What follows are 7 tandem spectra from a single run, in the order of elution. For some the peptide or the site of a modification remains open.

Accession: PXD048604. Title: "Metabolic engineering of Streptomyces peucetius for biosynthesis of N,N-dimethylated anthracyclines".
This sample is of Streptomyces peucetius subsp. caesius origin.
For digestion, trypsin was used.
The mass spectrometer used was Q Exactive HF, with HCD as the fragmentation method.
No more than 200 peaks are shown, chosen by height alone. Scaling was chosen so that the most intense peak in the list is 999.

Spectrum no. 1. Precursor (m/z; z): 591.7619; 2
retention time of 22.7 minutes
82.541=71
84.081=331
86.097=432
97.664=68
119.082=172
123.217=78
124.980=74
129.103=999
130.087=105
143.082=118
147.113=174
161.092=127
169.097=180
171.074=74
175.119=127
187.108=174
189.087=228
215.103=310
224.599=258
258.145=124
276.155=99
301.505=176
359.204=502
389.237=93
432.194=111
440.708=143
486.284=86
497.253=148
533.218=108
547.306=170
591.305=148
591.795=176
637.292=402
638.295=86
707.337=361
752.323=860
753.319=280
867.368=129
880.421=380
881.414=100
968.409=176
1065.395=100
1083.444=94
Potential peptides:
  VDTC[+57.0215]C[+57.0215]SALEK 99%
Modified residues: carbamidomethylation on C4 and carbamidomethylation on C5 | Error: +3.0 ppm | Organism: Streptomyces peucetius | Neutral mass: 1181.509 Da | Order taken from the database: S6-A7
Fragment matches: 129.103 y1-H2O, 86.097 imm L/I, 707.337 y6, 84.081 imm K-NH3, 215.103 b2, 968.409 y8, 147.113 y1, 187.108 a2, 547.306 y5, 867.368 y7, 258.145 y2-H2O, 432.194 int. C[+57.0215]SAL, 533.218 y9-H2O^2, 130.087 y1-NH3, 276.155 y2, 1083.444 y9, 389.237 y3

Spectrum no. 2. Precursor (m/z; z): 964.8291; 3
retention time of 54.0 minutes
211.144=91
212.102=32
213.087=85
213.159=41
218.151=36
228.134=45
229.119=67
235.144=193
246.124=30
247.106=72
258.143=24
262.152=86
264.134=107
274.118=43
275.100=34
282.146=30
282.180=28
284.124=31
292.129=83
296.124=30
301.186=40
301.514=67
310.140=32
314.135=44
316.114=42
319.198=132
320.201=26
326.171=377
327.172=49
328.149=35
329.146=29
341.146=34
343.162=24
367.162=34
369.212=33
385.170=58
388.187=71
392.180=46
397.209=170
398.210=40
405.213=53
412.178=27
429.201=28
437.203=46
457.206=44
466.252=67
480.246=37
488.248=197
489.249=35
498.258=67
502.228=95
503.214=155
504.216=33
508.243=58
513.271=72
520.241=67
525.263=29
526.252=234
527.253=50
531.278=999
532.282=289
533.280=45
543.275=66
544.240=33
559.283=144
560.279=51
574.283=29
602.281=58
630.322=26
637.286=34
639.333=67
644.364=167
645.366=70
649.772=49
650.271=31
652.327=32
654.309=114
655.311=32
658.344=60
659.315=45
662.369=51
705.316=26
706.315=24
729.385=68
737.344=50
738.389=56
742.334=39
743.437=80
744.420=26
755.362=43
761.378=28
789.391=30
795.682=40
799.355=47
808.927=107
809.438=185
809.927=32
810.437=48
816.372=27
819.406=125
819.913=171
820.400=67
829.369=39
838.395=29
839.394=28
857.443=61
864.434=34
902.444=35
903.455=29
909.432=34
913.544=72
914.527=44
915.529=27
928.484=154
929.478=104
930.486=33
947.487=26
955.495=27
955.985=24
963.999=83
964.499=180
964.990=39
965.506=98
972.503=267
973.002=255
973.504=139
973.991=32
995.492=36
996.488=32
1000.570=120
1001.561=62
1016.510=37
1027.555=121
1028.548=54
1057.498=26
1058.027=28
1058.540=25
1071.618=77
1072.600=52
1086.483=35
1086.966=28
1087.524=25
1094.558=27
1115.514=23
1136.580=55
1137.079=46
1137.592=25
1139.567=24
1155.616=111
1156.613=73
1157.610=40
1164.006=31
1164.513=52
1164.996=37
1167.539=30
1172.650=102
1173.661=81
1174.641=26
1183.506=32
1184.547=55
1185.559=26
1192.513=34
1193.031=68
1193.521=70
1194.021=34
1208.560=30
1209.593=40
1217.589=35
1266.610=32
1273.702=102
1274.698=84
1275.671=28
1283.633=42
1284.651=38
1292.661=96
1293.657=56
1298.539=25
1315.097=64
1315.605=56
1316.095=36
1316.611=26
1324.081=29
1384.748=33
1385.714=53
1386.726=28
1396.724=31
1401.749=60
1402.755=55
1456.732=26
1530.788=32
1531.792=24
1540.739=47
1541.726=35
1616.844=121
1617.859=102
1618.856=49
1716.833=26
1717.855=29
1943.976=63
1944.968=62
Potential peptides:
  QYLDVGTGIPTEPNLHQVAQAVAPESR at M+2 99%
Modified residues: none | Neutral mass: 2891.465 Da (M+2 peak) | Order taken from the database: Q1-Y2, G6-I9, P10-E12, P13-L15, P24-E25, S26-R27
Fragment matches: 972.503 y18^2, 973.002 y18^2 isotope, 488.248 y4, 397.209 int. VAPE, 503.214 b4-NH3, 928.484 y9, 559.283 y5, 973.504 y18^2 2nd isotope, 1616.844 y15, 1027.555 y10, 1155.616 y11, 264.134 a2, 808.927 y15^2, 1617.859 y15 isotope, 1292.661 y12, 502.228 b4-H2O, 262.152 y2, 292.129 b2, 1156.613 y11 isotope, 388.187 b3-NH3, 729.385 y7, 520.241 b4, 1943.976 y18, 1944.968 y18 isotope, 857.443 y8, 658.344 y6, 385.170 int. APES, 602.281 b5-NH3, 1293.657 y12 isotope, 1136.580 y22^2, 405.213 b3, 1618.856 y15 2nd isotope, 1137.079 y22^2 isotope, 392.180 int. YLD, 659.315 b6-NH3, 314.135 int. PES, 274.118 b2-H2O, 398.210 int. VAPE isotope, 1157.610 y11 2nd isotope, 328.149 int. PTE, 489.249 y4 isotope, 275.100 b2-NH3, 864.434 y16-H2O^2, 341.146 int. EPN, 369.212 int. TGIP, 504.216 b4-NH3 isotope, 310.140 int. PTE-H2O, 652.327 int. PTEPNL, 296.124 int. PES-H2O, 816.372 b8-H2O, 947.487 b9, 258.143 int. VGT

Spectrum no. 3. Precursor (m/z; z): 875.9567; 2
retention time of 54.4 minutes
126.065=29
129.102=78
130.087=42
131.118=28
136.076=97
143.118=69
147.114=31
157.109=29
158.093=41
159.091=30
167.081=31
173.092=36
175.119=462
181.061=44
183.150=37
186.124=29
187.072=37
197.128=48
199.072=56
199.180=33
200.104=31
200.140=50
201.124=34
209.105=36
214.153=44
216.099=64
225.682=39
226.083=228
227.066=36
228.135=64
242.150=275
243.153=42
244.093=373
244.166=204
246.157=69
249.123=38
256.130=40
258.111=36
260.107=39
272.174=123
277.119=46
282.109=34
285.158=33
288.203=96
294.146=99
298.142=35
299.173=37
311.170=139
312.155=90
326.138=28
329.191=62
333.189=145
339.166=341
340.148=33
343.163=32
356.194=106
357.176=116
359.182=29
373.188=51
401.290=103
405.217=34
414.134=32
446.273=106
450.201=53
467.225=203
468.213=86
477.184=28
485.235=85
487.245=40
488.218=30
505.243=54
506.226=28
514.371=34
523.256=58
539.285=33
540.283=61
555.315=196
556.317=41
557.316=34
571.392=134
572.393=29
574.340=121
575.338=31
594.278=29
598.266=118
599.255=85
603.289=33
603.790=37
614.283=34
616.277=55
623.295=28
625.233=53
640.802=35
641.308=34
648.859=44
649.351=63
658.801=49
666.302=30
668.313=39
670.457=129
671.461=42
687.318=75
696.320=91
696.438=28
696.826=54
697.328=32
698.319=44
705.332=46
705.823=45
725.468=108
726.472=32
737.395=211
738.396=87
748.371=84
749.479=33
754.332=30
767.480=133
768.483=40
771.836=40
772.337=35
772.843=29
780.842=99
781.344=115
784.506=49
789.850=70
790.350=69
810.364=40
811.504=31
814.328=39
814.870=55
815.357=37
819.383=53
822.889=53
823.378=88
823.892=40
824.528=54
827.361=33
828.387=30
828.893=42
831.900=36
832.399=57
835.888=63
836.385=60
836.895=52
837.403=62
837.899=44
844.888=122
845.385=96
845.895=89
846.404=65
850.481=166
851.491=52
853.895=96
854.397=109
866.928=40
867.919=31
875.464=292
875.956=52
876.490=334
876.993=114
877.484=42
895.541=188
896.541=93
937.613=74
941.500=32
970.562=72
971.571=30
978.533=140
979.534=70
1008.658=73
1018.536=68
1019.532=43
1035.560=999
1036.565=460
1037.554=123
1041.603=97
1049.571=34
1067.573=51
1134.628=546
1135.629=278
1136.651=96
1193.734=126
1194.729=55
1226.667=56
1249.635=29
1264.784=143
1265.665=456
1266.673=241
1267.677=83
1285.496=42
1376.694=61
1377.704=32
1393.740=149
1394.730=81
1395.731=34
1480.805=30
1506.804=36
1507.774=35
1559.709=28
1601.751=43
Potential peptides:
  ENLQMVGQLYQLSAR at M+1 99%
Modified residues: none | Organism: Streptomyces peucetius | Neutral mass: 1749.899 Da (M+1 peak) | Order taken from the database: E1-N2, Y10-Q11
Fragment matches: 1035.560 y9, 1134.628 y10, 175.119 y1, 1036.565 y9 isotope, 1265.665 y11, 244.093 b2, 339.166 b3-H2O, 1135.629 y10 isotope, 242.150 int. LQ, 1266.673 y11 isotope, 226.083 b2-H2O, 737.395 y6, 467.225 b4-H2O, 850.481 y7, 1393.740 y12, 333.189 y3, 978.533 y8, 598.266 b5-H2O, 357.176 b3, 446.273 y4, 356.194 int. NLQ, 136.076 imm Y, 738.396 y6 isotope, 468.213 b4-NH3, 599.255 b5-NH3, 485.235 b4, 1267.677 y11 2nd isotope, 979.534 y8 isotope, 246.157 y2, 1018.536 y9-NH3, 216.099 a2, 228.135 int. NL, 1376.694 y12-NH3, 616.277 b5, 851.491 y7 isotope, 200.140 int. NL-CO, 698.319 b6-NH3, 214.153 int. LQ-CO, 1019.532 y9-NH3 isotope, 243.153 int. LQ isotope, 158.093 y1-NH3, 260.107 int. QM, 299.173 int. GQL, 227.066 b2-NH3, 1506.804 y13, 201.124 int. LS, 405.217 int. QLY, 285.158 int. VGQ, 340.148 b3-NH3, 1377.704 y12-NH3 isotope, 157.109 y1-H2O

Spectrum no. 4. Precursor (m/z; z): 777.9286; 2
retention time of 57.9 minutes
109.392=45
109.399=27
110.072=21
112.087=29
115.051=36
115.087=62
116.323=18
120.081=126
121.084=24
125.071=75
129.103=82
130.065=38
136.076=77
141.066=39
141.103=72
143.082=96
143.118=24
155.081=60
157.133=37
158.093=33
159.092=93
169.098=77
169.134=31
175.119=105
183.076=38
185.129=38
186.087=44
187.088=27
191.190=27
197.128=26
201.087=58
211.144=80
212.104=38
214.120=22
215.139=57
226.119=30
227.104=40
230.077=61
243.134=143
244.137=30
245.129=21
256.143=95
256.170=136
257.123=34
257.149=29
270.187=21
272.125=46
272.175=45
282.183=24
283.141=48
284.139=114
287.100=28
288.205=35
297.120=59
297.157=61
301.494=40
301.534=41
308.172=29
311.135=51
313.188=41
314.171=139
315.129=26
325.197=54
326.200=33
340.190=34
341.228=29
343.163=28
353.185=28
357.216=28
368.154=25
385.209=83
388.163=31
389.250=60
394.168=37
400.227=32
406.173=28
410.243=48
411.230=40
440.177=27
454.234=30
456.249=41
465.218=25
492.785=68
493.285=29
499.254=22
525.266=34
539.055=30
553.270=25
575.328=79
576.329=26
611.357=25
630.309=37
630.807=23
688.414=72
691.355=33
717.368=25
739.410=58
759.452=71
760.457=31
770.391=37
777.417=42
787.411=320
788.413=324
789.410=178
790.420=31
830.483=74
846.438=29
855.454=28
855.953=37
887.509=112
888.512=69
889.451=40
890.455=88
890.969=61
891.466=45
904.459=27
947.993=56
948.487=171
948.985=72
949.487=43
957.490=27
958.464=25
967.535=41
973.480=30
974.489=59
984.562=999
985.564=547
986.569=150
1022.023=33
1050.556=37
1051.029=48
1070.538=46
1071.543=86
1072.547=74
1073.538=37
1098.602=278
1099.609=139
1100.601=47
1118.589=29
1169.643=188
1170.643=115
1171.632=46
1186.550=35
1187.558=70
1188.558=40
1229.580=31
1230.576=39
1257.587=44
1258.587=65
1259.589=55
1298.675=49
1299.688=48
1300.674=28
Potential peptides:
  AALEANPGAALWTLR at M+1 99%
Modified residues: none | Neutral mass: 1553.843 Da (M+1 peak) | Order taken from the database: none
Fragment matches: 984.562 y9, 985.564 y9 isotope, 1098.602 y10, 1169.643 y11, 986.569 y9 2nd isotope, 314.171 int. ALE, 1099.609 y10 isotope, 1170.643 y11 isotope, 887.509 y8, 175.119 y1, 143.082 b2, 159.092 imm W, 385.209 b4, 575.328 y4, 125.071 b2-H2O, 830.483 y7, 688.414 y5, 759.452 y6, 888.512 y8 isotope, 492.785 y9^2, 115.087 a2, 297.157 int. PGAA, 389.250 y3, 297.120 int. EAN-H2O, 1298.675 y12, 410.243 int. PGAAL, 1299.688 y12 isotope, 283.141 int. ANP, 313.188 int. GAAL, 456.249 b5, 967.535 y9-NH3, 288.205 y2, 158.093 y1-NH3, 760.457 y6 isotope, 226.119 int. PGA, 112.087 imm R-NH3, 493.285 y9^2 isotope, 357.216 a4, 315.129 int. EAN, 576.329 y4 isotope

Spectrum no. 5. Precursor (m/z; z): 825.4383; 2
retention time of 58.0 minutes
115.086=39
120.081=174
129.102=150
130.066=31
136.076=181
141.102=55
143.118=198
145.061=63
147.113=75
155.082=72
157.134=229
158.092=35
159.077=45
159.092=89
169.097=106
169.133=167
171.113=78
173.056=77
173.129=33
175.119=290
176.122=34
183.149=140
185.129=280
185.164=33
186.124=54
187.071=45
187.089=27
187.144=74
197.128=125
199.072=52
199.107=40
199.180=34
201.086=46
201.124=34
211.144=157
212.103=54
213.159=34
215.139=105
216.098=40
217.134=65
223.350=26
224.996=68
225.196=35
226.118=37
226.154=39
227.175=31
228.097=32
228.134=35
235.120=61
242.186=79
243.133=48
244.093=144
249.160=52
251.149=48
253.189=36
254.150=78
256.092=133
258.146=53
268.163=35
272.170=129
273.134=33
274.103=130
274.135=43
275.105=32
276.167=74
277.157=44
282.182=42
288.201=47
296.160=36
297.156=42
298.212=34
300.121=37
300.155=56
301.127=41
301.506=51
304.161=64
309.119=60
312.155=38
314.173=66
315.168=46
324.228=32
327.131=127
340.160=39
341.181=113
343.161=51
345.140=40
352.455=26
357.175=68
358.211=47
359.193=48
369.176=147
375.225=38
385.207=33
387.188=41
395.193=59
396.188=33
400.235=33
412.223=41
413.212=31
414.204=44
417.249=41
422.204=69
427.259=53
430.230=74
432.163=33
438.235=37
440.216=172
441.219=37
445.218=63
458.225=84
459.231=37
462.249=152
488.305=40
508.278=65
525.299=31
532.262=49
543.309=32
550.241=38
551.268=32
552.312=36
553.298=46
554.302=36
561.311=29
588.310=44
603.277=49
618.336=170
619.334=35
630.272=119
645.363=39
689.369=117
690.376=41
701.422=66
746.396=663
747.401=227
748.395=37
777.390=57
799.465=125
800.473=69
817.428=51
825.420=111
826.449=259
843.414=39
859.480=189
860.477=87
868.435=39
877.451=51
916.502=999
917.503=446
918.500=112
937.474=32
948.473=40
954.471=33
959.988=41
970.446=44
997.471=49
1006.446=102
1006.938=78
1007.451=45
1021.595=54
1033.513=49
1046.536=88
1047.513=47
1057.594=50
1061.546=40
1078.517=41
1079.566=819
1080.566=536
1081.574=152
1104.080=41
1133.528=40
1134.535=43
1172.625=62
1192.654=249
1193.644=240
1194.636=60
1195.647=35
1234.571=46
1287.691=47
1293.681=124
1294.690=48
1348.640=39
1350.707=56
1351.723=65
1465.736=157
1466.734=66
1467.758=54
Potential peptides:
  IAN[+0.9840]GTLYGLGAGVWTR 99%
Modified residues: deamidation on N3 | Error: +2.9 ppm | Neutral mass: 1648.862 Da | Order taken from the database: I1-A2
Fragment matches: 916.502 y9, 1079.566 y10, 746.396 y7, 1080.566 y10 isotope, 917.503 y9 isotope, 175.119 y1, 185.129 b2, 1192.654 y11, 157.134 a2, 747.401 y7 isotope, 143.118 int. GL-CO, 859.480 y8, 136.076 imm Y, 440.216 b5-H2O, 618.336 y5, 1465.736 y14, 1081.574 y10 2nd isotope, 462.249 y3, 244.093 int. AN[+0.9840]G, 256.092 int. N[+0.9840]GT-H2O, 274.103 int. N[+0.9840]GT, 197.128 int. TL-H2O, 689.369 y6, 918.500 y9 2nd isotope, 215.139 int. TL, 159.092 imm W, 860.477 y8 isotope, 458.225 b5, 171.113 int. GL, 173.056 int. N[+0.9840]G, 276.167 y2, 430.230 a5, 187.144 int. TL-CO, 357.175 b4, 1466.734 y14 isotope, 145.061 int. N[+0.9840]G-CO, 445.218 y3-NH3, 300.155 b3, 1350.707 y13, 249.160 int. LY-CO, 553.298 b6-H2O, 187.071 int. AN[+0.9840], 159.077 int. GT, 277.157 int. LY, 588.310 y11-NH3^2, 690.376 y6 isotope, 387.188 int. N[+0.9840]GTL, 345.140 int. AN[+0.9840]GT, 1061.546 y10-H2O, 441.219 b5-H2O isotope, 459.231 b5 isotope, 158.092 y1-NH3, 228.134 int. GLG, 619.334 y5 isotope, 176.122 y1 isotope, 275.105 int. N[+0.9840]GT isotope, 543.309 y4-H2O, 561.311 y4

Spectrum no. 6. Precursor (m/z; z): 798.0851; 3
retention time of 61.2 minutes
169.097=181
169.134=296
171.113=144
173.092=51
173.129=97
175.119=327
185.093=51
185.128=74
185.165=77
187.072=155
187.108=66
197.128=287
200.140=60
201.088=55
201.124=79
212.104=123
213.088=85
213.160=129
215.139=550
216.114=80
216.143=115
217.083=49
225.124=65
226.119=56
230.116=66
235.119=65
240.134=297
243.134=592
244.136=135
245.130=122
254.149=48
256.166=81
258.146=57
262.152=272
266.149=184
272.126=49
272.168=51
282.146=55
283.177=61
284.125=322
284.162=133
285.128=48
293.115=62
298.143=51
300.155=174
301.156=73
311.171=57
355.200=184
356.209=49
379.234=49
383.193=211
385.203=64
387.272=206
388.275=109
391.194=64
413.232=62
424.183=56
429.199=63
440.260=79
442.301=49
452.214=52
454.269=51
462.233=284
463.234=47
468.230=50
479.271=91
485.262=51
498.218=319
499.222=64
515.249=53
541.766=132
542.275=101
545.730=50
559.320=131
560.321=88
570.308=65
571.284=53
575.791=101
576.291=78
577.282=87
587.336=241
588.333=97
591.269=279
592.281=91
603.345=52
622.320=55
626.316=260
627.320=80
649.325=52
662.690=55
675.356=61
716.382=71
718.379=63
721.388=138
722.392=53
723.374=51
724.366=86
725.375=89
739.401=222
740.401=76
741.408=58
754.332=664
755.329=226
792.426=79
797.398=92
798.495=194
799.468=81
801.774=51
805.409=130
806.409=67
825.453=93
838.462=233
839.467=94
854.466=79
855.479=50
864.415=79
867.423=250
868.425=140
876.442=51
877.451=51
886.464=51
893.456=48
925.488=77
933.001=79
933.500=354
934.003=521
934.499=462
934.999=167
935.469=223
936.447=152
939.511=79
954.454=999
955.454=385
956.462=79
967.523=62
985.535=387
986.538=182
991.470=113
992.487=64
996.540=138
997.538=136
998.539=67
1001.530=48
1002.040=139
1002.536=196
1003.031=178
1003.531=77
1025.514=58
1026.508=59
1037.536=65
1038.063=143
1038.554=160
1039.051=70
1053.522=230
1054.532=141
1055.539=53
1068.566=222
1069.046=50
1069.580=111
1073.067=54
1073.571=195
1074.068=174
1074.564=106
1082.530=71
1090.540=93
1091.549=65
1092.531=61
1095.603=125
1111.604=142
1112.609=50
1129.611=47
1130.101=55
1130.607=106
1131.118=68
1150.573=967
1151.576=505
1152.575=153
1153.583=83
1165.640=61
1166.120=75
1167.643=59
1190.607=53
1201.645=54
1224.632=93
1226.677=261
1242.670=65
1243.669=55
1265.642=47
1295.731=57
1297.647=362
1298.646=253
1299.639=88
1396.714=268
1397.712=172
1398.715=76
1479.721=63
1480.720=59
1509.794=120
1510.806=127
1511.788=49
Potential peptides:
  ASVPADVDKIVFPVSIYEAESR 99%
Modified residues: none | Error: +0.5 ppm | Organism: Streptomyces peucetius | Neutral mass: 2391.233 Da | Order taken from the database: A1-V3, A5-K9
Fragment matches: 954.454 y8, 1150.573 y10, 754.332 y6, 1151.576 y10 isotope, 955.454 y8 isotope, 1297.647 y11, 175.119 y1, 284.125 int. PAD, 498.218 int. PADVD, 240.134 b3-H2O, 462.233 y4, 591.269 y5, 262.152 y2, 1396.714 y12, 626.316 int. PADVDK, 1298.646 y11 isotope, 867.423 y7, 1053.522 y9, 755.329 y6 isotope, 383.193 int. VPAD, 355.200 b4, 266.149 int. SVP-H2O, 1397.712 y12 isotope, 1152.575 y10 2nd isotope, 936.447 y8-H2O, 1054.532 y9 isotope, 868.425 y7 isotope, 996.540 b10, 997.538 b10 isotope, 284.162 int. SVP, 1510.806 y13 isotope, 1095.603 b11, 1509.794 y13, 575.791 y10^2, 1299.639 y11 2nd isotope, 1153.583 y10 3rd isotope, 627.320 int. PADVDK isotope, 956.462 y8 2nd isotope, 576.291 y10^2 isotope, 1398.715 y12 2nd isotope, 998.539 b10 2nd isotope, 1242.670 b12, 499.222 int. PADVD isotope, 391.194 y3, 258.146 b3, 622.320 b7-H2O, 1243.669 b12 isotope, 1055.539 y9 2nd isotope, 649.325 y11^2, 1001.530 b19^2, 285.128 int. PAD isotope, 463.234 y4 isotope

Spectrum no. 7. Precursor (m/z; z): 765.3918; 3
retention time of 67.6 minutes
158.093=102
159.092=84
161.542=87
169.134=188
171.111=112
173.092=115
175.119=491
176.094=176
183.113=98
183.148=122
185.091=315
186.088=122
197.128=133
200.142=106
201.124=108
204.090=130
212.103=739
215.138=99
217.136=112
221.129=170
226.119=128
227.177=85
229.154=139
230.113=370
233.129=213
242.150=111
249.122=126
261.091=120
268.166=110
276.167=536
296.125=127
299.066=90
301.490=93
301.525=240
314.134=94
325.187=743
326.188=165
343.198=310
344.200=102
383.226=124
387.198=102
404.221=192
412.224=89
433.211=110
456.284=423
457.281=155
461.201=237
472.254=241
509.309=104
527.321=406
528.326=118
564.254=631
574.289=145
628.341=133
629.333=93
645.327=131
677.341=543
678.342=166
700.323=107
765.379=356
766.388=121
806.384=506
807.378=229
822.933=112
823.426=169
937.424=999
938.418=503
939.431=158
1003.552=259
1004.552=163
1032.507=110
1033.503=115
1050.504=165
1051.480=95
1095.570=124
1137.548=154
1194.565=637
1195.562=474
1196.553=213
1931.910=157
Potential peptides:
  [+57.0215]-ATILAPSEFIGSIMELC[+57.0215]QTR 75%
  other 25%
Neutral mass: 2293.154 Da
Fragment matches: 937.424 y7, 325.187 b3-H2O, 212.103 b2-H2O, 1194.565 y10, 564.254 y4, 677.341 y5, 276.167 y2, 806.384 y6, 175.119 y1, 1195.562 y10 isotope, 456.284 b4, 527.321 b5, 230.113 b2, 185.091 int. PS, 343.198 b3, 461.201 int. PSEF, 404.221 y3, 678.342 y5 isotope, 326.188 b3-H2O isotope, 1050.504 y8, 1137.548 y9, 574.289 int. PSEFI, 197.128 int. TI-H2O, 645.327 y11-H2O^2, 296.125 int. PSE-H2O, 261.091 int. ME, 528.326 b5 isotope, 1033.503 y8-H2O isotope, 1032.507 y8-H2O, 201.124 int. SI, 509.309 b5-H2O, 158.093 y1-NH3, 344.200 b3 isotope, 387.198 y3-NH3, 215.138 int. TI, 183.113 int. SI-H2O, 314.134 int. PSE, 227.177 int. IL